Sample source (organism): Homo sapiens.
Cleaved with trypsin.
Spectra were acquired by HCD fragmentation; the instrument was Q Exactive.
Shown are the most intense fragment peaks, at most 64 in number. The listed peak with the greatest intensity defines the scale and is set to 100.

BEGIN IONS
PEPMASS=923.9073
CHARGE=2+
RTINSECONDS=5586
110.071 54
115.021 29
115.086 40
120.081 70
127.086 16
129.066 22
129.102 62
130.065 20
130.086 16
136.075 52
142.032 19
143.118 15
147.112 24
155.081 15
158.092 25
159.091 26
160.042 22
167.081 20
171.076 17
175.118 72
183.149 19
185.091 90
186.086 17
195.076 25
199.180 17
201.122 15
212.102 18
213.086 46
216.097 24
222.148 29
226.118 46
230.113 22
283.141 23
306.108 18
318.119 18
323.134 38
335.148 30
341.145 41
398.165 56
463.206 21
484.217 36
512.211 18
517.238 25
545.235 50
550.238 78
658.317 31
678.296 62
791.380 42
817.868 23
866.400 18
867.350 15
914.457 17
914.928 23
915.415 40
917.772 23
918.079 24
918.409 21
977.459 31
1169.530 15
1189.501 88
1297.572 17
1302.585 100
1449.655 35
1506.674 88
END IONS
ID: DPQGFIN(-nh3)DWLQSQC(cam)R, 0.75; another sequence or form, 0.25
Observed mass: 1845.800 Da
Labelled peaks:
mz,ion
120.081,imm(F)
158.092,y1-NH3
159.091,imm(W)
175.118,y1
185.091,a2
186.086,internal QG
195.076,b2-H2O
213.086,b2
216.097,internal QS
226.118,internal PQ
283.141,internal PQG
318.119,y2-NH3
323.134,b3-H2O
335.148,y2
341.145,b3
398.165,b4
463.206,y3
512.211,internal IN(-nh3)DW
517.238,a5
545.235,b5
550.238,y4
658.317,b6
678.296,y5
791.380,y6
817.868,y13^2
866.400,y14^2
977.459,y7
1169.530,b10
1189.501,y9
1297.572,b11
1302.585,y10
1449.655,y11
1506.674,y12